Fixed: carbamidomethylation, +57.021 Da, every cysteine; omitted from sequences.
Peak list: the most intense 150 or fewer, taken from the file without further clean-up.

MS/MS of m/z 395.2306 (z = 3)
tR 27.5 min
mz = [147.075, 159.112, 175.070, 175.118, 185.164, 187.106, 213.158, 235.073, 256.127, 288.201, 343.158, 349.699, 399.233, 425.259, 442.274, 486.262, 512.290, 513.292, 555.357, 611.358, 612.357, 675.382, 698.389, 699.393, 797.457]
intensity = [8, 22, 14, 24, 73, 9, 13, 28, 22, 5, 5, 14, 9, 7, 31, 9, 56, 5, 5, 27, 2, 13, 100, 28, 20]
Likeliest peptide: NVTAGANPIGIR isolated at M+1, probability 0.65; else another sequence or form, probability 0.35
Measured neutral mass: 1182.670 Da (M+1 peak)
Explained peaks: 175.118 y1 | 797.457 y8 | 399.233 y8^2 | 555.357 y5 | 288.201 y2

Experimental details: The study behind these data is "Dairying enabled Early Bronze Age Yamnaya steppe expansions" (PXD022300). Recorded for this sample: organism: Homo sapiens; material: dental calculus (ancient). Protease for the digest: trypsin. The instrument used was Q Exactive HF.